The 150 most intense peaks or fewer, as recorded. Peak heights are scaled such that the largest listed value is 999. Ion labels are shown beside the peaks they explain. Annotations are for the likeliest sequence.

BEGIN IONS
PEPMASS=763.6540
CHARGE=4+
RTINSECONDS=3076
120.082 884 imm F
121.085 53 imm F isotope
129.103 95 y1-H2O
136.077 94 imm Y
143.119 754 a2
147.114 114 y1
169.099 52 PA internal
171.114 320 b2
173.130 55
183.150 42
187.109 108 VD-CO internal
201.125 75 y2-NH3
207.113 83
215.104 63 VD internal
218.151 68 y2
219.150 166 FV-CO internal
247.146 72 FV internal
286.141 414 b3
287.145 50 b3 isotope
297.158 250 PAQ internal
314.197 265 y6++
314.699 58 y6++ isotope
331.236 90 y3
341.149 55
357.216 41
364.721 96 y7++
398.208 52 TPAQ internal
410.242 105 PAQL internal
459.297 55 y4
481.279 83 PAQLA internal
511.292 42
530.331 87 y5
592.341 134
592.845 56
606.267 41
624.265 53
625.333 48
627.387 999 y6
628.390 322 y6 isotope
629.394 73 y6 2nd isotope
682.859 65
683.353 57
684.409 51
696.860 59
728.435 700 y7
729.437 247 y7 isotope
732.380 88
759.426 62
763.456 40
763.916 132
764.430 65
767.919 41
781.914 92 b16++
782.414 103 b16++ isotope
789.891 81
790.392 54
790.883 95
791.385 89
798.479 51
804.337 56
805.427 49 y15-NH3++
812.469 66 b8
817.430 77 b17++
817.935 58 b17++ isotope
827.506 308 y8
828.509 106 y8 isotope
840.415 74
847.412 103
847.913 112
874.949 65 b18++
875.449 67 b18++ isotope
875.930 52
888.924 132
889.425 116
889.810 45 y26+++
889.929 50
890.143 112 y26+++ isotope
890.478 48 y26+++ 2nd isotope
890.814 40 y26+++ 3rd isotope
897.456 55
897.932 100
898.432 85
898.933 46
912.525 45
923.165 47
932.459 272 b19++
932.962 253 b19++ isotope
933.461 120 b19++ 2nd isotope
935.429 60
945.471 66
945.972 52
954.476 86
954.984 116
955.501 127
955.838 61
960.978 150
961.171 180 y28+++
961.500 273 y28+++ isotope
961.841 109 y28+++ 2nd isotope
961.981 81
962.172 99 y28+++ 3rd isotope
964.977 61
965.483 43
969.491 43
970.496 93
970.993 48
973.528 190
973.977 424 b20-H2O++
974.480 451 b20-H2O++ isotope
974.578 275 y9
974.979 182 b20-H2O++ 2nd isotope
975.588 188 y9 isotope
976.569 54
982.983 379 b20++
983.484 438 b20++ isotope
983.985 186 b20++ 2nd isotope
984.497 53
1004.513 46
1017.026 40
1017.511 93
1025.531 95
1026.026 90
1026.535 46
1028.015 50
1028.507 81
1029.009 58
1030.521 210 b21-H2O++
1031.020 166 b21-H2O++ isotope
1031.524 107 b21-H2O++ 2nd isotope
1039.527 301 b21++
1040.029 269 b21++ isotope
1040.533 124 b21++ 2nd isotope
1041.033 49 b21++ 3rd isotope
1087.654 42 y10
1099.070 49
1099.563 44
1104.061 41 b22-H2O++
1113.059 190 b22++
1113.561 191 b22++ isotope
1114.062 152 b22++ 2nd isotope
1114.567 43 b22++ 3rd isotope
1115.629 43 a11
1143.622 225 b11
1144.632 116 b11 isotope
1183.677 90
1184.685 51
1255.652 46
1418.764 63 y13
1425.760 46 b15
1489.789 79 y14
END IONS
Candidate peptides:
  AVDVGTIRYPAPAGGHADDTIFVTPAQLAK: 99%
Modifications: none | Molecular formula: C137H215N37O42 | Calculated mass: 3050.5825 Da | Share of listed intensity explained: 74% | Cleavages seen: 20 of 29 | Protein: Uncharacterized protein LOC113508750 (LOC113508750, A0A7E5X346) | Observed mass: 3050.587 Da | Residues the ladder does not order: A1-V2, G5-R8, Y9-A11, P12-G15

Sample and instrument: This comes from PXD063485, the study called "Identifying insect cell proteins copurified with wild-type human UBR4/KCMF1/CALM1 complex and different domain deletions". Sampled organism(s): Trichoplusia ni. The sample: strain: High Five cells; material: purified recombinant human UBR4/KCMF1/CALM1 complex with copurified insect proteins; extract: HisTrap affinity and size-exclusion purification. Proteins were digested with trypsin. Acquisition: HCD on Orbitrap Exploris 480.